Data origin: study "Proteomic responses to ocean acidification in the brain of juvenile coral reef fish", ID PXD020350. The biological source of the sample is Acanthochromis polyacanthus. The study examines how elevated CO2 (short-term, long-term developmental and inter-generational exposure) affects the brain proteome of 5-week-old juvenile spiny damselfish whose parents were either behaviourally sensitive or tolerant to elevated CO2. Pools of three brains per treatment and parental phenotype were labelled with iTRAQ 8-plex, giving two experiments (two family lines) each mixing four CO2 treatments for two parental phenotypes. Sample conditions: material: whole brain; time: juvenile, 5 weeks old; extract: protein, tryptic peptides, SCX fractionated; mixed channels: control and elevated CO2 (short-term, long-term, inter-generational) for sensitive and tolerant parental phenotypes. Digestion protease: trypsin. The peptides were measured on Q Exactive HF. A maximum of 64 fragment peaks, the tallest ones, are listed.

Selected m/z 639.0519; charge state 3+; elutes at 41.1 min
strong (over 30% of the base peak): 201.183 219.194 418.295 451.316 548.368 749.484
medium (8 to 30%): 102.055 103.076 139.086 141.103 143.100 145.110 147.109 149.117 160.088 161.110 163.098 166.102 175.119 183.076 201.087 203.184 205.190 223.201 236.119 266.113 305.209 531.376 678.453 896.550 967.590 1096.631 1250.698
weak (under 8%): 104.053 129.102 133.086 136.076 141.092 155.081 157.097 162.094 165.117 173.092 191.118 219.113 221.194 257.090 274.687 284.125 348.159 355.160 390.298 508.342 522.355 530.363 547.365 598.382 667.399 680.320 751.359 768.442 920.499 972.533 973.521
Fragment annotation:
548.368: y2
451.316: y1
749.484: b4
418.295: b1
305.209: cleaved tag
896.550: b5
531.376: b2
967.590: b6
102.055: imm(E)
1096.631: b7
1250.698: b9-H2O
274.687: y2²⁺
390.298: a1
Proposed peptides:
1. (itraq8)-LLFAFAEATVPK(itraq8), 0.99
PTMs: an iTRAQ 8-plex tag on the N-terminus and an iTRAQ 8-plex tag on K12; Elemental formula: C78[13C]14H147N19[15N]2O22; Precursor error: -5.3 ppm; Share of listed intensity explained: 40%; Backbone bonds with an ion: 8 of 11; From protein: Propionyl-CoA carboxylase beta chain, mitochondrial (A0A3Q1ESS8); Species: Acanthochromis polyacanthus; Precursor neutral mass: 1914.134 Da